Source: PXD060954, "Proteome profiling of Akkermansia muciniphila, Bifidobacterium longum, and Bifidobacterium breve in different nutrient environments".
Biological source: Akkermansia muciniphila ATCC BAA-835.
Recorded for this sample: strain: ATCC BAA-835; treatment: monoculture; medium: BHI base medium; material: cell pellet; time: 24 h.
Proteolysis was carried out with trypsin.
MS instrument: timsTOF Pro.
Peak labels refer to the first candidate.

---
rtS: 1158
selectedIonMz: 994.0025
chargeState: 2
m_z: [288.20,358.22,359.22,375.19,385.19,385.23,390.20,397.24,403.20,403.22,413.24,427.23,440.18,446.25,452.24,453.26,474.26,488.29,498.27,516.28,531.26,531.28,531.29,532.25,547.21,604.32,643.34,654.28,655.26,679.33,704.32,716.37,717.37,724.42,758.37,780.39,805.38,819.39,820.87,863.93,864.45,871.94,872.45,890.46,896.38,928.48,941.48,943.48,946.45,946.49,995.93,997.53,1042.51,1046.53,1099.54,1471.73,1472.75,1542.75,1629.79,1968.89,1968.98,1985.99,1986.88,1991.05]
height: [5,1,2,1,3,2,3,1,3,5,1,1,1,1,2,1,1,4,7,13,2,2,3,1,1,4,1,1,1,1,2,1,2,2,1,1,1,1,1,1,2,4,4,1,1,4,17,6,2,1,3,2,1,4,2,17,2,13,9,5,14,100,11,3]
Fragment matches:
- y(2), 288.20
- y(3), 403.22
- y(4), 474.26
- y(5), 531.29
- y(7), 716.37
- y(10), 941.48
- y(11), 1042.51
- y(12), 1099.54
- y(15), 1471.73
- y(16), 1542.75
- y(17), 1629.79
- y(18)^2, 871.94
- b(3), 358.22
- b(5), 516.28
- b(10), 1046.53
- y(14)-NH3^2, 679.33
- b(4)-H2O, 427.23
- b(5)-H2O, 498.27
- a(5), 488.29
- int(MLSA), 403.20
- int(PFQGT), 531.26
- y(18)^2 M+1, 872.45
Possible identities: {"IMLSAPFQGTPGAGQGADIR": "almost certain"}
Formula: C86H139N25O27S | Share of listed intensity explained: 37% | Cleavages seen: 12 of 19 | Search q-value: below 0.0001 | Organism: Akkermansia muciniphila